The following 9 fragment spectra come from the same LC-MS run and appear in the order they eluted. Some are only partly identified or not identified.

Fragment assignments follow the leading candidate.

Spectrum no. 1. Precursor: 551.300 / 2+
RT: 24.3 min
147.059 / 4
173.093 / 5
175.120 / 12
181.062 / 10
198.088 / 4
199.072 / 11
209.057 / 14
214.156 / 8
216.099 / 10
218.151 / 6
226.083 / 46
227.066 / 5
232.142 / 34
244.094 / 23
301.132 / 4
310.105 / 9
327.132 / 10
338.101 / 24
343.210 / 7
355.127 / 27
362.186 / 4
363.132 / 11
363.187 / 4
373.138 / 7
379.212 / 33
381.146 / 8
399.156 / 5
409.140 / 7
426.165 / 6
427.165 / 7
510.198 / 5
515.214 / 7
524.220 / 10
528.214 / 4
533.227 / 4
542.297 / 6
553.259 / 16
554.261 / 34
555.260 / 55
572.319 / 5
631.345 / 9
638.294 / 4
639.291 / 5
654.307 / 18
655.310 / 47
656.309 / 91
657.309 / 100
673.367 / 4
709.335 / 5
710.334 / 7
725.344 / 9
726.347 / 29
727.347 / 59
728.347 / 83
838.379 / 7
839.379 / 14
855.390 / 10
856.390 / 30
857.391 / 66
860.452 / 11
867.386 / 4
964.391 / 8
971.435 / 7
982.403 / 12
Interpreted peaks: none made
Putative peptide: none found

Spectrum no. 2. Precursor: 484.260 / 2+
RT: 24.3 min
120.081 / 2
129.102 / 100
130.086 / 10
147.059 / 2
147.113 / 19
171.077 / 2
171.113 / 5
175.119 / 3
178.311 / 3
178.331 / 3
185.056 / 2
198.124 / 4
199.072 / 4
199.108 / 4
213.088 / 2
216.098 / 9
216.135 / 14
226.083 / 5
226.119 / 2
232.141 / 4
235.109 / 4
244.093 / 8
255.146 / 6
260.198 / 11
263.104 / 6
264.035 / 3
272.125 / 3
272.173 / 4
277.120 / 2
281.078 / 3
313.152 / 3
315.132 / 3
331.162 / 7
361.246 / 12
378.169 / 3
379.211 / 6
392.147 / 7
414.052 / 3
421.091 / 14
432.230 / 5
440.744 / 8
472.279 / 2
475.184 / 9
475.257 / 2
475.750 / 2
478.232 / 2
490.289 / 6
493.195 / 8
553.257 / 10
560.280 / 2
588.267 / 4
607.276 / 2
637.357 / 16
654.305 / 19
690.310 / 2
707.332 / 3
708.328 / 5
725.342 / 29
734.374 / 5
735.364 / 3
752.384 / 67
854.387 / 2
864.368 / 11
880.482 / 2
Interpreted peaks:
147.113: y1
260.198: y2
361.246: y3
490.289: y4
637.357: y5
752.384: y6
880.482: y7
440.744: y7++
216.135: b2
331.162: b3
478.232: b4
607.276: b5
708.328: b6
129.102: y1-H2O
130.086: y1-NH3
472.279: y4-H2O
734.374: y6-H2O
735.364: y6-NH3
432.230: y7-NH3++
198.124: b2-H2O
199.108: b2-NH3
313.152: b3-H2O
690.310: b6-H2O
475.257: parent-H2O++
475.750: parent-NH3++
235.109: int. DF-CO
263.104: int. DF
277.120: int. FE
378.169: int. FET
392.147: int. DFE
493.195: int. DFET
120.081: F immonium
Putative peptide: SKDFETLK, 99%
Modified residues: none | Formula: C43H70N10O15 | Monoisotopic mass: 966.5022 Da | Bond coverage: 7 of 7 | Specificity: one end was not made by the enzyme

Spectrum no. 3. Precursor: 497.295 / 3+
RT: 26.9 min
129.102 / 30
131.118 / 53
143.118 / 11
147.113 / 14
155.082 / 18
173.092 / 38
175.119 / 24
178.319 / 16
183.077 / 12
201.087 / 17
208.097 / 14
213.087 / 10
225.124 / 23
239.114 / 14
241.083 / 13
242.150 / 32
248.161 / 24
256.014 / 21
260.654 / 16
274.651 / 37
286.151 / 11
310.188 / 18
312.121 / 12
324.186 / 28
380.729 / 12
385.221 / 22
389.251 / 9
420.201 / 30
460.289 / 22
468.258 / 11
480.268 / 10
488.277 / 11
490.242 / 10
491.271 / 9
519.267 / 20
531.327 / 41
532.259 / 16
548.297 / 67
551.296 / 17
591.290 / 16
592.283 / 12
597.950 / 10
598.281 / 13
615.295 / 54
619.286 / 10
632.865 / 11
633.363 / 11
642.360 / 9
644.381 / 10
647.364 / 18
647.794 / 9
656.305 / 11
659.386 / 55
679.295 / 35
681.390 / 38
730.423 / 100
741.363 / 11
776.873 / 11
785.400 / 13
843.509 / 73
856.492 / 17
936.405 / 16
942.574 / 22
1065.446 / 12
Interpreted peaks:
175.119: y1
389.251: y3
460.289: y4
531.327: y5
659.386: y6
730.423: y7
843.509: y8
942.574: y9
632.865: y13++
681.390: y14++
548.297: b6
274.651: b6++
647.364: b7
324.186: b7++
380.729: b8++
642.360: y6-NH3
155.082: int. AT-H2O
173.092: int. AT
420.201: int. PAGGH
519.267: int. PAGGHV
633.363: y13++ M+1
Putative peptide: KPAGGHVLAQAATIR, 75%

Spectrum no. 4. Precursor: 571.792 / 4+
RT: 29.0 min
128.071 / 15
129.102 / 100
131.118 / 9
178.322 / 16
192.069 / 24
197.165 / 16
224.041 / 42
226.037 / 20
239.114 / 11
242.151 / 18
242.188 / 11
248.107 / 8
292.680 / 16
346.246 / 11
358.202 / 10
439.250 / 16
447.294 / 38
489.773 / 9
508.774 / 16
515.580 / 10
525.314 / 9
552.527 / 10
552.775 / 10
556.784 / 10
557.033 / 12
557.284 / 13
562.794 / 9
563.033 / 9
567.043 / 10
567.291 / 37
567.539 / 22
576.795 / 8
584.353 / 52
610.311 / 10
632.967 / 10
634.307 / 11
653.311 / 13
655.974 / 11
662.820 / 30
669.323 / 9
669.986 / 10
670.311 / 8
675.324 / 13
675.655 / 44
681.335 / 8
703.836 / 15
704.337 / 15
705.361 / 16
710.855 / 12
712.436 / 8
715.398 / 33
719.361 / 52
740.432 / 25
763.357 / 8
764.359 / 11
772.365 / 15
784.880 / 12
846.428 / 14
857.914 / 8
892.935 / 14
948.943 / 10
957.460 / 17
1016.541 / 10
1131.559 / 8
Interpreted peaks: none made
Putative peptide: unknown

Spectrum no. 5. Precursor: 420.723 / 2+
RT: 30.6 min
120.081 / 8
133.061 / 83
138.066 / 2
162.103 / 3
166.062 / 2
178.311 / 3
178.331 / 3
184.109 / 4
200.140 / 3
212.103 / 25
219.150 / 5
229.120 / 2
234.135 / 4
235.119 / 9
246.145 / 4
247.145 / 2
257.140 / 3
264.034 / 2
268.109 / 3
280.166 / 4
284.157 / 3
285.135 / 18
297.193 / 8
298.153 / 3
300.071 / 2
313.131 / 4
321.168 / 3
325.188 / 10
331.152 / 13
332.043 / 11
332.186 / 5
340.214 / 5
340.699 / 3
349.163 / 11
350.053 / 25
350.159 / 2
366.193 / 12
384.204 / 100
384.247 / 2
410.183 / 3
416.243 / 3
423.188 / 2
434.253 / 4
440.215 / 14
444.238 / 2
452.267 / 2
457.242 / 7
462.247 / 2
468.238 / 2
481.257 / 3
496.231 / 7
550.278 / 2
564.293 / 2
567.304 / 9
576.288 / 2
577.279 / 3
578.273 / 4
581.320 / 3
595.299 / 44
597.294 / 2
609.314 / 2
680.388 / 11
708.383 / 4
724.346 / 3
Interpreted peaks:
133.061: y1
246.145: y2
457.242: y4
247.145: b2
384.204: b3
481.257: b4
595.299: b5
298.153: b5++
708.383: b6
229.120: y2-NH3
440.215: y4-NH3
724.346: y6-NH3
366.193: b3-H2O
578.273: b5-NH3
219.150: a2
567.304: a5
680.388: a6
184.109: int. PN-CO
212.103: int. PN
235.119: int. HP
257.140: int. FH-CO
285.135: int. FH
325.188: int. PNI
349.163: int. HPN
462.247: int. HPNI
496.231: int. FHPN
120.081: F immonium
Putative peptide: VFHPNIN, 90%
Modified residues: none | Formula: C39H57N11O10 | Monoisotopic mass: 839.4290 Da | Bond coverage: 5 of 6 | Specificity: one end was not made by the enzyme

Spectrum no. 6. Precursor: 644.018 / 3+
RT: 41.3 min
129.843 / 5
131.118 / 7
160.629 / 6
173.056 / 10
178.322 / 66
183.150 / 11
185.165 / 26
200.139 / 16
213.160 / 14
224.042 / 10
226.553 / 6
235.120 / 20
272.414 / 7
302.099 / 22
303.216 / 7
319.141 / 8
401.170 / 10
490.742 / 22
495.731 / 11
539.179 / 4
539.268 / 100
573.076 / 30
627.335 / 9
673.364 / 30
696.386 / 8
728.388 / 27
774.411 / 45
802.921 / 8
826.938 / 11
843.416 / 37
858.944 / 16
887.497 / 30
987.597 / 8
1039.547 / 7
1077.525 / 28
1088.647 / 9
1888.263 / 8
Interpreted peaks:
303.216: y2
987.597: y9
1088.647: y10
728.388: y13++
858.944: y15++
213.160: b2
696.386: y13-CH4SO++
185.165: a2
Putative peptide: IVNFGYM(+15.99)TGSDALIKRK with an M+1 precursor, 90%
Modified residues: oxidation on M7 | Formula: C86H141N23O25S | Monoisotopic mass: 1928.0190 Da | Bond coverage: 5 of 16

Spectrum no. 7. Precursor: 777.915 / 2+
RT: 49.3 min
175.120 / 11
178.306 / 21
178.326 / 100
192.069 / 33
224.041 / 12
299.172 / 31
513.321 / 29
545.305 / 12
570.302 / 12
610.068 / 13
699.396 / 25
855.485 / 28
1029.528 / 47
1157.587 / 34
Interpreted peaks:
175.120: y1
513.321: y5
699.396: y6
855.485: y8
1029.528: y9
1157.587: y10
299.172: b3
Putative peptide: IGQVQC(+71.04)GVWPAAVR, 99%
Modified residues: propionamide on C6 | Formula: C69H111N21O18S | Monoisotopic mass: 1553.8137 Da | Bond coverage: 7 of 13 | Specificity: one end was not made by the enzyme

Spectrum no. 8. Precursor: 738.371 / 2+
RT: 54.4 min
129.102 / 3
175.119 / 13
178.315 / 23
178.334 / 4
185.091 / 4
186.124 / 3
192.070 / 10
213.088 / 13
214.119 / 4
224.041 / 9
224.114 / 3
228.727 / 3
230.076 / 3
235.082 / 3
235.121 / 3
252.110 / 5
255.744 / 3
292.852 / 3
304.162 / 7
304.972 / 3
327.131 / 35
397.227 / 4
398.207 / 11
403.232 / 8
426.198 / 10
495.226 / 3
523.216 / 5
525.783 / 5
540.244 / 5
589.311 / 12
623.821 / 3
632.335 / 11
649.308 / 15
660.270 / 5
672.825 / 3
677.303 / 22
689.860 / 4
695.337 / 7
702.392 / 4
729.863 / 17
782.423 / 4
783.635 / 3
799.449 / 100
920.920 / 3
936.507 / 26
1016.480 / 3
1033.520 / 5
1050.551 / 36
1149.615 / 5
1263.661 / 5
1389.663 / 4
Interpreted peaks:
175.119: y1
304.162: y2
403.232: y3
589.311: y4
702.392: y5
799.449: y6
936.507: y7
1050.551: y8
525.783: y8++
1149.615: y9
1263.661: y10
632.335: y10++
213.088: b2
327.131: b3
426.198: b4
540.244: b5
677.303: b6
782.423: y6-NH3
1033.520: y8-NH3
623.821: y10-NH3++
523.216: b5-NH3
660.270: b6-NH3
185.091: a2
398.207: a4
649.308: a6
729.863: parent-NH3++
186.124: int. NV-CO
214.119: int. NV
224.114: int. NH-CO
230.076: int. DN
235.121: int. HP
252.110: int. NH
397.227: int. PLW
Putative peptide: PDNVNHPLWVER, 90%
Modified residues: none | Formula: C66H98N20O19 | Monoisotopic mass: 1474.7317 Da | Bond coverage: 10 of 11 | Specificity: one end was not made by the enzyme

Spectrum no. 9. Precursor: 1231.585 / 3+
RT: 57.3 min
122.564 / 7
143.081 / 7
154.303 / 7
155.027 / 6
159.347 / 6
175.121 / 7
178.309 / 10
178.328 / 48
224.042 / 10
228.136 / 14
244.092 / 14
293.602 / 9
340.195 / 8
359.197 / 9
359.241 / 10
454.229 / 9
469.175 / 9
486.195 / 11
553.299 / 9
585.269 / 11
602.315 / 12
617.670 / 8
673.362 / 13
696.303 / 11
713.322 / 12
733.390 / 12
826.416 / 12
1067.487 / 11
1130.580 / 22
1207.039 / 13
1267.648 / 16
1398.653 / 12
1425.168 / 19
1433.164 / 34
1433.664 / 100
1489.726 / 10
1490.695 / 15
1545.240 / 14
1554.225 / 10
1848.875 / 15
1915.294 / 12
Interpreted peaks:
175.121: y1
359.241: y3
602.315: y5
673.362: y6
1130.580: y10
1267.648: y11
1398.653: y12
1433.164: y24++
1489.726: y25++
228.136: b2
585.269: b5
713.322: b6
826.416: b7
1545.240: y26-NH3++
696.303: b6-NH3
454.229: int. PELN
486.195: int. QDQN
553.299: int. PELNV
1433.664: y24++ M+1
Putative peptide: VQDQNQIPELNVYQC(+71.04)GTYQMHSLQEAQDIAR with an M+2 precursor, 45%; or VQDQNQIPELNVYQC(+71.04)GTYQ(+0.98)MHSLQEAQDIAR with an M+1 precursor, 30%; or VQDQNQIPELN(+0.98)VYQC(+71.04)GTYQMHSLQEAQDIAR with an M+1 precursor, 5%
The extra dalton could be deamidation or an isotope peak.

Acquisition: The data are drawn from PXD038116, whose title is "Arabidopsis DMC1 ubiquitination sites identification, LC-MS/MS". The sample: organism: Arabidopsis thaliana; material: recombinant DMC1 protein purified from Escherichia coli; treatment: in vitro ubiquitination assay. Digested with trypsin. Instrument | Orbitrap Fusion Lumos.